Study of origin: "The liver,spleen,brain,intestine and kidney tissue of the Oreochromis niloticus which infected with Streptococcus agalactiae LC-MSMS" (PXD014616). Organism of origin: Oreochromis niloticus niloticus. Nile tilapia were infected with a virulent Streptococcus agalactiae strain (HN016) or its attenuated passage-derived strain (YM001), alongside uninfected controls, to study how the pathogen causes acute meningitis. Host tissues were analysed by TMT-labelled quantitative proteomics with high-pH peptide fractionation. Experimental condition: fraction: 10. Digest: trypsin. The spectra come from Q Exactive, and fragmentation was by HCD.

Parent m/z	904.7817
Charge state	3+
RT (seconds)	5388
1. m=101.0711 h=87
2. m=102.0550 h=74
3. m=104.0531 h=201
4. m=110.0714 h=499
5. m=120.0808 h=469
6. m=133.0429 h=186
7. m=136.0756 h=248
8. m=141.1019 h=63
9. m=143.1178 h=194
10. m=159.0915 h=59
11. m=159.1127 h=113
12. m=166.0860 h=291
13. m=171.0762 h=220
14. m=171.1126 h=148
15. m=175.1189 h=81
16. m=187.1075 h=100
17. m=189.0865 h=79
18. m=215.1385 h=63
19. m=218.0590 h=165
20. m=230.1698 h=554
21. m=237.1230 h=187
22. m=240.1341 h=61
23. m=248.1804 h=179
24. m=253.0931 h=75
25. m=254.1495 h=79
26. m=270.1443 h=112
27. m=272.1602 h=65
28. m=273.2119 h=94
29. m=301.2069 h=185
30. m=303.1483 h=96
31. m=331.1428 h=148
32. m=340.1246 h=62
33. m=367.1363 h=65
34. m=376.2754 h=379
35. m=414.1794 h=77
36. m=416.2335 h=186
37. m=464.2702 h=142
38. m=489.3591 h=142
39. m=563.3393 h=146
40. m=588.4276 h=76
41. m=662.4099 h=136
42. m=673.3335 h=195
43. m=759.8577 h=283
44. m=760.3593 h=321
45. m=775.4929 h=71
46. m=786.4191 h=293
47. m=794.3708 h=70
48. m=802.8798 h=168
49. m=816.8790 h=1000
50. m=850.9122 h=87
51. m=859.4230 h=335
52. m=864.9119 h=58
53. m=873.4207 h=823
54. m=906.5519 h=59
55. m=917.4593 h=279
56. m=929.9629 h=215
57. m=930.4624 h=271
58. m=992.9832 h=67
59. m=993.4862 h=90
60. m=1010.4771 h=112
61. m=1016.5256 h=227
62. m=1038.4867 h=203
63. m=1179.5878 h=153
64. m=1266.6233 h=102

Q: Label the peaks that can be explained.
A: 101.0711: imm Q, 102.0550: imm E, 104.0531: imm M, 110.0714: imm H, 120.0808: imm F, 133.0429: imm C(cam), 136.0756: imm Y, 143.1178: internal GI-CO, 159.1127: internal SV-CO, 166.0860: y1, 171.0762: internal TS-H2O, 171.1126: internal GI, 187.1075: internal SV, 189.0865: internal TS, 215.1385: internal IT, 218.0590: internal C[Carbamidomethyl]G, 230.1698: intact tag, 237.1230: y2, 253.0931: internal HD, 254.1495: internal GIT-H2O, 272.1602: internal GIT, 273.2119: a1, 301.2069: b1, 331.1428: internal IC[Carbamidomethyl]G, 340.1246: internal SHD, 367.1363: internal HDN, 416.2335: b2, 673.3335: b4, 759.8577: b11++, 760.3593: b11++ isotope, 786.4191: b5, 816.8790: b12++, 864.9119: b13-NH3++, 873.4207: b13++, 917.4593: b6, 929.9629: b14++, 930.4624: b14++ isotope, 1016.5256: b7, 1038.4867: b16++, 1179.5878: b8, 1266.6233: b9

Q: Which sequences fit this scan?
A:
- [TMT6plex]-ADQELMVYSHDNIIC[Carbamidomethyl]GITSVAF [0.99]

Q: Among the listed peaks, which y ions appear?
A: y1 and y2.

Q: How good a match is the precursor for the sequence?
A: Against the calculated m/z of 904.7785, the error is +3.5 ppm.

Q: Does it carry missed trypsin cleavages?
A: None.

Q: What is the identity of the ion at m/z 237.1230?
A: The peak at m/z 237.1230 comes from y2, that is, the last 2 residues (AF), charge 1+.